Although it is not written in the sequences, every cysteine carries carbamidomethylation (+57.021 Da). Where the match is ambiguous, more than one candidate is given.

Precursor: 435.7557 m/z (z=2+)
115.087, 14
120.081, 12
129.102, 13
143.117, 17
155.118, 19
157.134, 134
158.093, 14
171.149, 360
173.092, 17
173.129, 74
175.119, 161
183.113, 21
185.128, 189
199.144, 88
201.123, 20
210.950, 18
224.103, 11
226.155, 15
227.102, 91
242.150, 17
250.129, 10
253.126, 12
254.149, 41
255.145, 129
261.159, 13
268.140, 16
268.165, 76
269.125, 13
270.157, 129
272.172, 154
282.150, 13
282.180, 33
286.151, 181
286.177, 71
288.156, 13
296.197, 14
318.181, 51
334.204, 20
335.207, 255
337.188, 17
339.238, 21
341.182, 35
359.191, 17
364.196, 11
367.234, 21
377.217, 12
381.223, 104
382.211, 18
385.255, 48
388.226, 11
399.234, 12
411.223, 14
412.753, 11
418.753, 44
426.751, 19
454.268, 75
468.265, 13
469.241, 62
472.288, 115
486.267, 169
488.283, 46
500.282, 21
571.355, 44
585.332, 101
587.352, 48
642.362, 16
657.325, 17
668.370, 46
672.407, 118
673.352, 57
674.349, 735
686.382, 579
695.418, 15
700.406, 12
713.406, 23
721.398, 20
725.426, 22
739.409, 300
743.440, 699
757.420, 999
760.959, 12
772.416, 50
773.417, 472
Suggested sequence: [+42.0106]-AATVTLPR
Estimated probability: 45%
Could also be: PTSTVLPR (10%)
Neutral mass: 869.497 Da
Annotated peaks, assuming the first: 175.119 -> y1, 272.172 -> y2, 385.255 -> y3, 158.093 -> y1-NH3, 255.145 -> y2-NH3, 335.207 -> y6-NH3²⁺, 426.751 -> prec-H2O²⁺

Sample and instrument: Source organism: Homo sapiens. The technique used to fragment the peptides was HCD.